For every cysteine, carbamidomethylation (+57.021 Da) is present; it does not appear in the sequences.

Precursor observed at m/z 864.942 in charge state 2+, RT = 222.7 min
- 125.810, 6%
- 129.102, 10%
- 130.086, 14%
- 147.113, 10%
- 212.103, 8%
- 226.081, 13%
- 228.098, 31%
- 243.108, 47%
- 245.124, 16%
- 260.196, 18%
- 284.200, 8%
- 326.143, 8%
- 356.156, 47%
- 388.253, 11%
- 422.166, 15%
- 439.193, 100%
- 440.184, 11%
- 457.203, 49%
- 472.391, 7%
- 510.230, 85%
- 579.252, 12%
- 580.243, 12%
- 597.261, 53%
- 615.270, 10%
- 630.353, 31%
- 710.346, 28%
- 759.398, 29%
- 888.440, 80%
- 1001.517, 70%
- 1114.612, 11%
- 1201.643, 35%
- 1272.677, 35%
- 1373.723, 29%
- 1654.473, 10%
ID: [+42.0106]-ANQTASLIEENQQLK, near certain, 99%
Modified residues: acetylation on the N-terminus
Theoretical neutral mass: 1727.8690 Da
Share of listed intensity explained: 87%
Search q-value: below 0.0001
Precursor neutral mass: 1727.869 Da
Fragment annotation: 439.193: b4-H2O+, 510.230: b5-H2O+, 888.440: y7+, 1001.517: y8+, 597.261: b6-H2O+, 457.203: b4+, 356.156: b3+, 243.108: NQ internal, 1201.643: y10+, 1272.677: y11+, 630.353: y5+, 228.098: b2+, 759.398: y6+, 1373.723: y12+, 710.346: b7-H2O+, 260.196: y2+, 130.086: y1-NH3+, 388.253: y3+, 1114.612: y9+, 147.113: y1+, 129.102: y1-H2O+, 615.270: b6+

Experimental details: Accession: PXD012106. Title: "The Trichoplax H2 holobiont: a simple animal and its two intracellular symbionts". The origin of the sample is Trichoplax sp. H2. Sample details: material: whole animals. Proteolysis was carried out with trypsin. Acquired on Q Exactive with HCD.